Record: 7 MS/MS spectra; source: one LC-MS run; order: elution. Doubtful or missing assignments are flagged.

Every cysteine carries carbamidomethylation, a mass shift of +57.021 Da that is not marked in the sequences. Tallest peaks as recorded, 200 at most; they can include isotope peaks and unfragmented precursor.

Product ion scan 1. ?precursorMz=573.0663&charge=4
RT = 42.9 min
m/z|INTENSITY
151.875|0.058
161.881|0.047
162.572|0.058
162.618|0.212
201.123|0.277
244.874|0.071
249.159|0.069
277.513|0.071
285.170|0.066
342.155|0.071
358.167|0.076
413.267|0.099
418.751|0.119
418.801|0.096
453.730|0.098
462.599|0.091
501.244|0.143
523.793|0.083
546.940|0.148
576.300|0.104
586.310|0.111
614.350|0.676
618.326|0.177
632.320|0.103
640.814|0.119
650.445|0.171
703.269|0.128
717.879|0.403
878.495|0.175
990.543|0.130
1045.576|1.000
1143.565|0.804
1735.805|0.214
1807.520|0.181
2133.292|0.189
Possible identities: {"KTAAELLQAQTQQAGSSSTLKK": 0.60}
Annotation:
b6	614.350
y12(2+)	618.326
y14(2+)	717.879
y9	878.495

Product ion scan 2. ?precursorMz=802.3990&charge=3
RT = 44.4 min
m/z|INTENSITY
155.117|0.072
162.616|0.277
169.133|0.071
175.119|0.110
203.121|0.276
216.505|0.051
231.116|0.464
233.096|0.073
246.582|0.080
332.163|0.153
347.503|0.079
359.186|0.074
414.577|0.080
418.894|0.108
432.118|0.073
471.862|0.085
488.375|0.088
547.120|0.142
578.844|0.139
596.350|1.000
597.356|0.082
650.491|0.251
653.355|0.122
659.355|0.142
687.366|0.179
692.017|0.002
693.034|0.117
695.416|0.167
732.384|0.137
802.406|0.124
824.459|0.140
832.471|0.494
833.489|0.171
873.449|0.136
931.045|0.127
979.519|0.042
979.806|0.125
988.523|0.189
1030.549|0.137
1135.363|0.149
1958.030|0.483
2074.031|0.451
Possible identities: {"VMTPVTS(ph)GKTS(ph)PVKHVPQPVR": 0.30, "VMTPVT(ph)SGKTS(ph)PVKHVPQPVR": 0.20, "VMTPVTSGKT(ph)S(ph)PVKHVPQPVR": 0.20, "VMTPVTS(ph)GKT(ph)SPVKHVPQPVR": 0.05}
Annotation for the leading candidate:
y1	175.119
a2	203.121
b2	231.116
internal MT	233.096
b3	332.163
y10(2+)	578.844
y5	596.350
y5 iso1	597.356
y11-18(2+)	653.355
y6	695.416
y7	832.471
y18-98(2+)	988.523
y18	2074.031

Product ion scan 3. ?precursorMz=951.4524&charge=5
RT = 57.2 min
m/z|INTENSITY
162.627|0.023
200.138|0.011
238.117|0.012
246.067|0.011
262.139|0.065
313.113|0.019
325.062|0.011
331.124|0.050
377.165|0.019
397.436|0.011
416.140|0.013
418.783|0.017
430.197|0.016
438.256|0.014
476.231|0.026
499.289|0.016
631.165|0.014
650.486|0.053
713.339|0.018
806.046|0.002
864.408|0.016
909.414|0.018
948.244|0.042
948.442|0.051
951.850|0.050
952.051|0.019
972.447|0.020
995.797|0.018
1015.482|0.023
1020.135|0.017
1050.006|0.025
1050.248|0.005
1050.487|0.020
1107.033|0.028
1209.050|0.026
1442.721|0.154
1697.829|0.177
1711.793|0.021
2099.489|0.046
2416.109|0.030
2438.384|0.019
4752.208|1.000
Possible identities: none found

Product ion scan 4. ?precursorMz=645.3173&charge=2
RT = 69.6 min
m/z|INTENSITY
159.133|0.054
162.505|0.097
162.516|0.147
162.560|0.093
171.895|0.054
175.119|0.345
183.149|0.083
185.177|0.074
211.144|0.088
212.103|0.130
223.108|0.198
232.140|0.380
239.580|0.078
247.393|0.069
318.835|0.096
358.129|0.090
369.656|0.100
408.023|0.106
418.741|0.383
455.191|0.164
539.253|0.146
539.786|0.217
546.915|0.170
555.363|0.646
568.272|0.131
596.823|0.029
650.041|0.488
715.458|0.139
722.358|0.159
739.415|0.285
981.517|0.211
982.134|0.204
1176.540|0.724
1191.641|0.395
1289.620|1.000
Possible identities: none found

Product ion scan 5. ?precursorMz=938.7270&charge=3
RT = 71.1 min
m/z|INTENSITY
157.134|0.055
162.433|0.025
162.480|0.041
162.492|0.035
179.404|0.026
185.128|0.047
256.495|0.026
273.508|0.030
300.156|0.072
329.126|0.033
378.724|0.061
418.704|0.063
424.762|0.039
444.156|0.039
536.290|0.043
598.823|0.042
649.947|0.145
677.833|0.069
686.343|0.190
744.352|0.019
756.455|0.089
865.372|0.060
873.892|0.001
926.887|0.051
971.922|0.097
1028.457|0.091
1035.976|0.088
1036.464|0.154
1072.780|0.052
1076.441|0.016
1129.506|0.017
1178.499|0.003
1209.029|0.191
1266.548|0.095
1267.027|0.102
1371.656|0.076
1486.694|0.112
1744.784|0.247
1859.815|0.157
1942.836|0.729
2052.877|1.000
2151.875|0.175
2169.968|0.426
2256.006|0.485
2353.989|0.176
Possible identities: {"IADCSVQT(ph)DEEDQGDWESQPIRR": 0.85, "IADCS(ph)VQTDEEDQGDWESQPIRR": 0.10}
Calculated mass: 2813.1600 Da
Cleavages seen: 8 of 22
Residues the ladder does not order: I1-A2, C4-T8, Q13-D15, W16-E17, S18-R23
Annotation for the leading candidate:
a2	157.134
b2	185.128
b3	300.156
y6(2+)	378.724
y8(2+)	536.290
y11-17(2+)	677.833
y11(2+)	686.343
y6	756.455
y16-98(2+)	971.922
y17-98(2+)	1035.976
y17-17(2+)	1076.441
y20-98(2+)	1209.029
y21-98(2+)	1266.548
y11	1371.656
y12	1486.694
y14	1744.784
y15	1859.815
y16-98	1942.836
y17-17	2151.875
y18-98	2169.968

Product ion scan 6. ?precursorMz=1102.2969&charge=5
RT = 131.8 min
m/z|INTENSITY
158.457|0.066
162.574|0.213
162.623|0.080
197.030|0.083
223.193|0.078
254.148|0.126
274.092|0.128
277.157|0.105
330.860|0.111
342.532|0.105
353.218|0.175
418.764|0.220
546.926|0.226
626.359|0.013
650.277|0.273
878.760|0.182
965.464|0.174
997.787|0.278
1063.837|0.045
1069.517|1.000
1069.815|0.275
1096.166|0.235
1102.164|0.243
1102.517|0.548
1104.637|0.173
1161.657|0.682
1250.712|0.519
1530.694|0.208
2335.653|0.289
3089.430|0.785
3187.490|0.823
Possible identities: no reliable match

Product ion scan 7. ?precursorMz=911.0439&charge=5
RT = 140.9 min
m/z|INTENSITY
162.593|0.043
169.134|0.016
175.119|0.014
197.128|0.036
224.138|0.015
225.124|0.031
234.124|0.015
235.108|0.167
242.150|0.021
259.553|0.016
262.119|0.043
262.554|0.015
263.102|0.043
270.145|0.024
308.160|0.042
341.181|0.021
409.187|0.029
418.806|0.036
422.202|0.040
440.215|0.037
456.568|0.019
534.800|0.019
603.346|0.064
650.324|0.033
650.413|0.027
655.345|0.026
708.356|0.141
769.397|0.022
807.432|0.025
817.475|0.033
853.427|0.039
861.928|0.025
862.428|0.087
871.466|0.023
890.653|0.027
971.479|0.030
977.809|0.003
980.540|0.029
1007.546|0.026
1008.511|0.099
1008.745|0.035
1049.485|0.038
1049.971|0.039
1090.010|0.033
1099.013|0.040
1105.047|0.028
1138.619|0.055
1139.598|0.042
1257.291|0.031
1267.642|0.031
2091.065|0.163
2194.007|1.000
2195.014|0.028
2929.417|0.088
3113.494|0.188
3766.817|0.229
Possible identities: {"DFFNFLPLSNKDPSPVTECHDPHDRPVPGLDTVVPFESTK": 0.60}
Annotation:
internal PV-28	169.134
internal PV	197.128
internal FN-28	234.124
a2	235.108
internal FN	262.119
b2	263.102
internal KDP	341.181
internal FFN	409.187
y6	708.356
y7	807.432
y16(2+)	871.466
y9	1007.546
y19	2091.065
b39-18(2+)	2194.007
y26	2929.417
y28	3113.494

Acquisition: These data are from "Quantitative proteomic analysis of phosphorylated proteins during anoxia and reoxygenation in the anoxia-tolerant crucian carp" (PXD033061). Derived from Carassius carassius. The sample: material: brain; extract: phosphopeptides (TiO2 enrichment). Proteolysis was carried out with trypsin. Spectra were acquired on Q Exactive.